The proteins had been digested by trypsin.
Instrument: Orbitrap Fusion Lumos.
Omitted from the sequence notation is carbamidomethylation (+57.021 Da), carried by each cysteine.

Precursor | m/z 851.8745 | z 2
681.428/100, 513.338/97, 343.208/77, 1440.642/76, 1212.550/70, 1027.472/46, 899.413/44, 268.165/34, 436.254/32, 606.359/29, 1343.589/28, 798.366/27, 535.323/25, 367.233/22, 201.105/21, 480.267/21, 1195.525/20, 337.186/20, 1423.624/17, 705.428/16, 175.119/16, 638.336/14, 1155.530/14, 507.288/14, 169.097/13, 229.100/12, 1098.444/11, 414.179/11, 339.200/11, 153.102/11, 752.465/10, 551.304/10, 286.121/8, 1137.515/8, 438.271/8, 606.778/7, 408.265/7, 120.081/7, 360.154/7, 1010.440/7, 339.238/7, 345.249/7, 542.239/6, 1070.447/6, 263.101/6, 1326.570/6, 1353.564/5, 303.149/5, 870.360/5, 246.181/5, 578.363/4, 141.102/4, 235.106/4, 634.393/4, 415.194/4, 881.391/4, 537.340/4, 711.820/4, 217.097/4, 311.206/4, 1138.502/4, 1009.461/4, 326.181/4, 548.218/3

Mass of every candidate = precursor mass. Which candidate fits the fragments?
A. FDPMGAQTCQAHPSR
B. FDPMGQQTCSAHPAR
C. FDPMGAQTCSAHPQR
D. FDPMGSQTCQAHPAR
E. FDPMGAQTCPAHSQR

Final answer: B, FDPMGQQTCSAHPAR.

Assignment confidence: firm
Assigned peaks: 120.081: imm F | 141.102: int(PA-CO) | 169.097: int(PA) | 175.119: y1+ | 201.105: int(PM-CO) | 229.100: int(PM) | 235.106: a2+ | 263.101: b2+ | 286.121: int(PMG) | 326.181: y3-NH3+ | 343.208: y3+ | 360.154: b3+ | 414.179: int(PMGQ) | 415.194: int(GQQT) | 480.267: y4+ | 542.239: int(PMGQQ) | 548.218: b5+ | 551.304: y5+ | 606.778: y11++ | 638.336: y6+ | 711.820: y13-H2O++ | 798.366: y7+ | 899.413: y8+ | 1009.461: y9-H2O+ | 1010.440: y9-NH3+ | 1027.472: y9+ | 1137.515: y10-H2O+ | 1138.502: y10-NH3+ | 1155.530: y10+ | 1195.525: y11-NH3+ | 1212.550: y11+ | 1326.570: y12-NH3+ | 1343.589: y12+ | 1423.624: y13-NH3+ | 1440.642: y13+